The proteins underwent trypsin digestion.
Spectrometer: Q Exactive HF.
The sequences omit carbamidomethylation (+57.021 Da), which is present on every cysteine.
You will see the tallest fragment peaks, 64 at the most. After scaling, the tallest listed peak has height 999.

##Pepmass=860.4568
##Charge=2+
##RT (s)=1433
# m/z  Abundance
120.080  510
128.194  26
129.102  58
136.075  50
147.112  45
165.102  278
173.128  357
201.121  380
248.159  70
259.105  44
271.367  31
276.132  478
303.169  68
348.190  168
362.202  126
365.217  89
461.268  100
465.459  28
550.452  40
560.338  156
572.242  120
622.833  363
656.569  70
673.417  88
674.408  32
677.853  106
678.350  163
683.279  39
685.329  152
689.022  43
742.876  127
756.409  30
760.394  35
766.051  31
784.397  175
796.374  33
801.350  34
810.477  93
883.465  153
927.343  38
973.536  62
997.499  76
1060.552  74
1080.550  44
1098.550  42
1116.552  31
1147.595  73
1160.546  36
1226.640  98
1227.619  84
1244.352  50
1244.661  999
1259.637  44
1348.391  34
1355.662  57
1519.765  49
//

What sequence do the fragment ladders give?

At charge 2+, a precursor m/z of 860.4568 gives a neutral mass of 1718.899 Da.

Reading from the C-terminal end, the y series starts at water plus a proton (19.018):
y1 147.112: +128.094 = K
y2 248.159: +101.047 = T
y3 362.202: +114.043 = N
y4 461.268: +99.066 = V
y5 560.338: +99.070 = V
y6 673.417: +113.079 = L/I
y7 810.477: +137.060 = H
y8 973.536: +163.059 = Y
y10 1147.595: +174.059 = maybe S + S
y11 1244.661: +97.066 = P
Beyond the last y ion, up to the whole peptide (MH+): 475.25 = a gap (residues unknown)

In the b series, reading runs from the N-terminus and begins at a proton (1.007):
b2 201.121: +200.114 = a gap (could be L/I + S, or T + V, in either order)
b3 348.190: +147.069 = F
b(n) 1259.637: +911.447 = a gap (residues unknown)

Given the precursor mass, the b ion at 348.190 and the y ion at 1244.661 break bonds that are 128.06 apart: Q

That gives {200.114}FQP{174.059}YHLVVNTK; these steps do not settle the rest. Each L may be isoleucine.

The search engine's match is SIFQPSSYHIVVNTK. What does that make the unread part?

200.114: SI, 200.116 by calculation
174.059: SS, 174.064 by calculation
Total: 1718.899 Da calculated, 1718.899 Da from the precursor.

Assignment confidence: very strong
Ions assigned:
y1: 147.11
y2: 248.16
y3: 362.20
y4: 461.27
y5: 560.34
y6: 673.42
y7: 810.48
y8: 973.54
y10: 1147.60
y11: 1244.66
y11^2: 622.83
y13: 1519.77
y13^2: 760.39
b2: 201.12
b3: 348.19
b10: 1160.55
b11: 1259.64
y1-H2O: 129.10
y11-H2O: 1226.64
y11-NH3: 1227.62
y12-H2O^2: 677.85
y12-NH3^2: 678.35
a2: 173.13
int FQ: 276.13
int PSSYH: 572.24
int PSSYHI: 685.33
imm(F): 120.08
imm(Y): 136.08